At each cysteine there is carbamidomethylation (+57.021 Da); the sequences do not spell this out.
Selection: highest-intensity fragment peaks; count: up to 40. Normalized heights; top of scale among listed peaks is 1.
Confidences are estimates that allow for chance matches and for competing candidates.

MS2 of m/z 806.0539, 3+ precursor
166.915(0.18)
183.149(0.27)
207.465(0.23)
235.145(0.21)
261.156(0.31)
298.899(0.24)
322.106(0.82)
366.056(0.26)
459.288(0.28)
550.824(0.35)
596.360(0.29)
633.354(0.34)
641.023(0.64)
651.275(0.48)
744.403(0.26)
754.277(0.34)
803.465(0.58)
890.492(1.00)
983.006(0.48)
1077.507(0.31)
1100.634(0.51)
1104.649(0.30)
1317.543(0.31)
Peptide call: SSM[Oxidation]MPGFFSDVNPLSAVSSVVNK, probable
Theoretical neutral mass: 2415.1450 Da; From protein: Protein piccolo (Pclo, Q9QYX7); Location: 147-169; Protein's organism: Mus musculus; Order taken from the database: S1-M3, M4-F7, F8-N12, P13-L14, A16-V17, N22-K23
Ions assigned: {"y2": 261.156, "y4": 459.288, "y6": 633.354, "y8": 803.465, "y9": 890.492, "y11": 1100.634, "y11++": 550.824, "b3": 322.106, "b7": 754.277, "int(PGFFSD)": 651.275}

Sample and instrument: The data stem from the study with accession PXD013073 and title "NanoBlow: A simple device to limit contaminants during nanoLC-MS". Taxon: Mus musculus. Proteins were cut into peptides with trypsin. Acquisition: HCD on Q Exactive.